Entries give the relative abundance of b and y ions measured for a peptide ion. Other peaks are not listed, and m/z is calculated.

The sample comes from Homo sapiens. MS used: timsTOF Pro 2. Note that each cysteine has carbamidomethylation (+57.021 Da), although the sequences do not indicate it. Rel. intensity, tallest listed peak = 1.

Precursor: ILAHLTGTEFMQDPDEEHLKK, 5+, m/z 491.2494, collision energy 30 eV
275.208, 0.238 [y2]; 388.292, 0.637 [y3];
449.735, 0.689 [y7 2+]; 498.261, 1.000 [y8 2+];
525.351, 0.627 [y4]; 548.355, 0.420 [b5];
649.403, 0.647 [b6]; 706.425, 0.871 [b7];
807.472, 0.544 [b8]; 898.463, 0.399 [y7];
936.515, 0.285 [b9]; 995.516, 0.528 [y8];
1083.583, 0.311 [b10]

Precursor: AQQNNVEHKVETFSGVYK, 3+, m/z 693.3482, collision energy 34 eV
200.103, 0.399 [b2]; 310.176, 0.592 [y2];
328.162, 0.302 [b3]; 461.212, 0.378 [b8 2+];
466.266, 0.435 [y4]; 553.298, 0.302 [y5];
639.315, 0.486 [b11 2+]; 655.316, 0.347 [b6];
700.366, 0.354 [y6]; 761.899, 0.190 [y13 2+];
763.373, 0.030 [b13 2+]; 801.414, 0.384 [y7];
818.920, 0.501 [y14 2+]; 875.942, 0.408 [y15 2+];
930.457, 0.465 [y8]; 939.971, 1.000 [y16 2+];
1148.581, 0.290 [b10]

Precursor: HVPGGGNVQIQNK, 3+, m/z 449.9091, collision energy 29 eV
237.135, 0.517 [b2]; 359.685, 0.371 [b8 2+];
389.214, 0.522 [y3]; 391.209, 0.736 [b4];
448.230, 0.511 [b5]; 479.259, 1.000 [y9 2+];
480.257, 0.332 [b10 2+]; 502.298, 0.641 [y4];
505.252, 0.483 [b6]; 619.295, 0.865 [b7];
630.357, 0.376 [y5]; 729.425, 0.551 [y6]

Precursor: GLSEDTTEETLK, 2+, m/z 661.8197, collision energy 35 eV
258.145, 0.195 [b3]; 260.197, 0.227 [y2];
361.245, 0.189 [y3]; 387.187, 0.289 [b4];
490.287, 0.108 [y4]; 502.214, 0.202 [b5];
603.262, 0.223 [b6]; 619.330, 0.102 [y5];
704.310, 0.089 [b7]; 720.377, 0.562 [y6];
821.425, 0.600 [y7]; 833.352, 0.148 [b8];
936.452, 1.000 [y8]; 1063.443, 0.192 [b10];
1065.495, 0.347 [y9]; 1152.527, 0.413 [y10]

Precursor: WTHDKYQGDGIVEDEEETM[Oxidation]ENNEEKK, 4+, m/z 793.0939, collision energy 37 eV
275.208, 0.839 [y2]; 404.250, 0.733 [y3];
566.246, 0.878 [b9 2+]; 569.756, 1.000 [y9 2+];
594.757, 0.933 [b10 2+]; 634.277, 0.817 [y10 2+];
647.336, 0.306 [y5]; 651.299, 0.900 [b11 2+];
700.833, 0.561 [b12 2+]; 761.379, 0.161 [y6];
765.355, 0.878 [b13 2+]; 822.868, 0.878 [b14 2+];
890.421, 0.444 [y7]; 934.889, 0.767 [y15 2+];
951.911, 0.922 [b16 2+]; 1019.942, 0.739 [y17 2+];
1037.457, 0.400 [y8]; 1188.507, 0.217 [b10]

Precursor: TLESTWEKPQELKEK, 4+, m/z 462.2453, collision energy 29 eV
215.139, 0.438 [b2]; 344.182, 0.326 [b3];
404.250, 0.170 [y3]; 436.248, 0.418 [y7 2+];
500.295, 1.000 [y8 2+]; 517.334, 0.431 [y4];
564.817, 0.358 [y9 2+]; 646.377, 0.236 [y5];
657.856, 0.880 [y10 2+]; 708.380, 0.687 [y11 2+];
751.896, 0.411 [y12 2+]; 774.436, 0.218 [y6];
847.383, 0.376 [b7]; 871.488, 0.408 [y7];
999.583, 0.143 [y8]; 1128.626, 0.356 [y9]

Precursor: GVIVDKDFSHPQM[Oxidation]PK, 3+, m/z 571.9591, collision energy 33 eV
244.166, 0.220 [y2]; 270.181, 0.162 [b3];
308.660, 0.291 [y5 2+]; 391.201, 0.215 [y3];
494.239, 0.273 [y8 2+]; 519.260, 0.176 [y4];
549.783, 0.338 [b10 2+]; 551.753, 0.322 [y9 2+];
598.309, 0.089 [b11 2+]; 615.800, 0.893 [y10 2+];
616.312, 0.945 [y5]; 662.338, 0.085 [b12 2+];
673.314, 1.000 [y11 2+]; 722.848, 0.340 [y12 2+];
727.398, 0.213 [b7]; 753.371, 0.182 [y6];
779.390, 0.667 [y13 2+]; 840.403, 0.116 [y7];
874.467, 0.100 [b8]; 961.499, 0.062 [b9];
987.472, 0.115 [y8]; 1102.499, 0.171 [y9];
1230.594, 0.065 [y10]